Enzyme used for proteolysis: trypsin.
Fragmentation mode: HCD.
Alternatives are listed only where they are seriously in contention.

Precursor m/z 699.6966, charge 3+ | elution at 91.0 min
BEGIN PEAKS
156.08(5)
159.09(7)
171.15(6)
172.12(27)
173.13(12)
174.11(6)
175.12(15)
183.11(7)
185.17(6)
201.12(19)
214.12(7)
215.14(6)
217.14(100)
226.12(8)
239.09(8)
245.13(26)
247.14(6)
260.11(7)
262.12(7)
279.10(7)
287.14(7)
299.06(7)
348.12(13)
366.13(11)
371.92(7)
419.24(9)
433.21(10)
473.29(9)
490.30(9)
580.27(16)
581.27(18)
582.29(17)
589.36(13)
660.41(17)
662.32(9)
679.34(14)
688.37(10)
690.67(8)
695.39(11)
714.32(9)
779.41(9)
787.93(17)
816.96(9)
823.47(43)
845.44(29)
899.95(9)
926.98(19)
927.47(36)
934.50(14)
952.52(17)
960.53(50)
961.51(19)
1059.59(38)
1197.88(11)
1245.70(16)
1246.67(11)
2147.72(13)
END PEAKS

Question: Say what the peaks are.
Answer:
y(1)	175.12
y(4)	490.30
y(5)	589.36
y(6)	660.41
y(7)	823.47
y(8)	960.53
y(9)	1059.59
y(11)	1245.70
y(14)++	787.93
y(15)++	845.44
y(16)++	926.98
b(2)	245.13
a(2)	217.14
internal-SL-CO	173.13
internal-SL-H2O	183.11
internal-SL	201.12
internal-TL	215.14
internal-YD	279.10
internal-YDS-H2O	348.12
internal-YDS	366.13
y(16)++ 13C	927.47

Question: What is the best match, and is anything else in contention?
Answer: MLYDSLESVVHYAVTTLR
Certainty: 99%

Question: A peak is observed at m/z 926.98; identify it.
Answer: m/z 926.98, ion y(16)++, the last 16 residues (YDSLESVVHYAVTTLR), charge 2+.

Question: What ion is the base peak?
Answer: That's a(2) at m/z 217.14, in other words the first 2 residues (ML), charge 1+, minus CO.

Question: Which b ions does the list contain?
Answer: b2.

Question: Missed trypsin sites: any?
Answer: None present.